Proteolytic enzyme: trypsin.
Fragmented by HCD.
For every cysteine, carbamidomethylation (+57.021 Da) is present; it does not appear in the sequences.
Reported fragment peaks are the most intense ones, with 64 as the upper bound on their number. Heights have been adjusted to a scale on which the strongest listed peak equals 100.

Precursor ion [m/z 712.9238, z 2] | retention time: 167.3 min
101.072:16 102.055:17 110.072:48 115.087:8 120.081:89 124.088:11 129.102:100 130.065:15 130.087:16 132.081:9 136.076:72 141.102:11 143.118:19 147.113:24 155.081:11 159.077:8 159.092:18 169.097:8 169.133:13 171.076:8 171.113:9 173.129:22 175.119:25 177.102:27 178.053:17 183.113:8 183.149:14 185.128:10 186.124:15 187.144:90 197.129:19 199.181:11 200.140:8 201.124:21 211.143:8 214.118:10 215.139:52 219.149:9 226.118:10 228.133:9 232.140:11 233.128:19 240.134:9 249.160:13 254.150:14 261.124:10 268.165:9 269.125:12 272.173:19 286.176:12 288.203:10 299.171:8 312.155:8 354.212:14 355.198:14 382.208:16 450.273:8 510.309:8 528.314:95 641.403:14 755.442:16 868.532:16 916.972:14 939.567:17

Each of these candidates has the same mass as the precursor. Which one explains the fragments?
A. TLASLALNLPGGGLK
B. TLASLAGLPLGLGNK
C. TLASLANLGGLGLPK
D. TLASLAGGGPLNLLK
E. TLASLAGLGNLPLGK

Result: A, TLASLALNLPGGGLK.

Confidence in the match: 90%
Fragment assignments: 129.102: y1-H2O | 130.087: y1-NH3 | 147.113: y1 | 187.144: a2 | 197.129: b2-H2O | 215.139: b2 | 228.133: GGL internal | 268.165: b3-H2O | 269.125: PGGG internal | 286.176: b3 | 299.171: ALN internal | 355.198: b4-H2O | 382.208: NLPG internal | 528.314: y6 | 641.403: y7 | 755.442: y8 | 868.532: y9 | 939.567: y10